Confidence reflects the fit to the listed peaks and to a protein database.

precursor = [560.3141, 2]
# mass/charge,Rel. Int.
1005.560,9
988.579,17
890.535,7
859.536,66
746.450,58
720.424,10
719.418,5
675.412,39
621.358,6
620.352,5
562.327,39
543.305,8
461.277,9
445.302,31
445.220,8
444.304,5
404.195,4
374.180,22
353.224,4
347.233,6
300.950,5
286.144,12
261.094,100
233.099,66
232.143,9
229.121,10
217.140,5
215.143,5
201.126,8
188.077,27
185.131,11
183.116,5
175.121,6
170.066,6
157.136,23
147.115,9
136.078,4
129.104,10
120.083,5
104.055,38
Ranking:
1) MELAITNSLK (secure)
Mods: none
Share of listed intensity explained: 75%
Bonds covered: 8 of 9
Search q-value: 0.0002
Fragment matches:
104.055 → Imm-M
129.104 → y1-H2O
147.115 → y1
157.136 → int(LA-CO)
183.116 → int(SL-H2O)
185.131 → int(LA)
201.126 → int(SL)
215.143 → int(IT)
233.099 → a2
261.094 → b2
347.233 → y3
374.180 → b3
445.220 → b4
461.277 → y4
562.327 → y5
675.412 → y6
746.450 → y7
859.536 → y8
988.579 → y9

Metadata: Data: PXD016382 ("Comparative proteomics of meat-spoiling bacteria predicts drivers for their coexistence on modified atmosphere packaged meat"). Conditions of this sample: material: bacterial cells; medium: meat simulation medium; time: exponential growth phase. Proteins were proteolysed with trypsin. The peptide ions were fragmented by HCD; the mass spectrometer was Q Exactive HF-X.